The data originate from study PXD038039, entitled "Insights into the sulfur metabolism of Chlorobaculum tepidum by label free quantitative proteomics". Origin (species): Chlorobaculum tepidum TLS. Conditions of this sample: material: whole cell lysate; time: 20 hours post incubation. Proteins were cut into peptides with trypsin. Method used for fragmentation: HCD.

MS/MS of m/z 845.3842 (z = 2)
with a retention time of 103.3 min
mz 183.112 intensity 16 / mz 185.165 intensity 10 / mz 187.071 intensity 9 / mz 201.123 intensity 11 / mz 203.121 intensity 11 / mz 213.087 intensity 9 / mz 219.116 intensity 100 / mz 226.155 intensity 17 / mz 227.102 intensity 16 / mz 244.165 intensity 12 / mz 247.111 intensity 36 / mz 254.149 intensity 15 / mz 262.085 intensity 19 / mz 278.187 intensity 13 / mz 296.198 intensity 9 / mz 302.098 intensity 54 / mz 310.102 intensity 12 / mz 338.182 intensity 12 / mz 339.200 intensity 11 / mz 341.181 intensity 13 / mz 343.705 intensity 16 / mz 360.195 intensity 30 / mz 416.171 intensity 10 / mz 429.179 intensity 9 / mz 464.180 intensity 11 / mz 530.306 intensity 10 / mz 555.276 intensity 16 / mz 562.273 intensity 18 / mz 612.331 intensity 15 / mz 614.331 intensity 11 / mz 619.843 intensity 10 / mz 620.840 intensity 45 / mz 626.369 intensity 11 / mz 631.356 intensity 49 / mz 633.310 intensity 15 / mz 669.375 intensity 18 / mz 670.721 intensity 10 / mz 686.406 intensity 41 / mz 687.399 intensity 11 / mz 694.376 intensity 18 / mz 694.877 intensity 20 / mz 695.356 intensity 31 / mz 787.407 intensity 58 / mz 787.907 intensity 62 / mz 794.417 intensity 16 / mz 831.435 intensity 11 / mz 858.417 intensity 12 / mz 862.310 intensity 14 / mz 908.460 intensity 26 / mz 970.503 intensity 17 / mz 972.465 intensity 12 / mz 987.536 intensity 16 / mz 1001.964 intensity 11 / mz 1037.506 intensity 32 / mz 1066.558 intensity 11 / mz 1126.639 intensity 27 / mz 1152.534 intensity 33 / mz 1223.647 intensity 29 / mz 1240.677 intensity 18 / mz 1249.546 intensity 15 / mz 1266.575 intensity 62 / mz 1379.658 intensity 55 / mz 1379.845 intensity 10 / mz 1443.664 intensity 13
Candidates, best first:
* M[Oxidation]VLNDENYPM[Oxidation]LYR (high)
Elemental formula: C73H112N18O24S2
Calculated mass: 1688.7538 Da
Precursor mass error: +0.0 ppm
Intensity explained: 39%
Protein: Carboxyl-terminal protease (prc, Q8KDJ6)
Residues: 424-436
Neutral mass: 1688.754 Da
Residues the ladder does not order: M1-V2, N4-E6, P9-L11, Y12-R13
Interpreted peaks:
183.112,b2-CH4SO
219.116,a2
247.111,b2
296.198,b3-CH4SO
338.182,y2
360.195,b3
631.356,y5-CH4SO
695.356,y5
794.417,y6-CH4SO
858.417,y6
908.460,y7-CH4SO
972.465,y7
1037.506,y8-CH4SO
1152.534,y9-CH4SO
1266.575,y10-CH4SO
1379.658,y11-CH4SO
1443.664,y11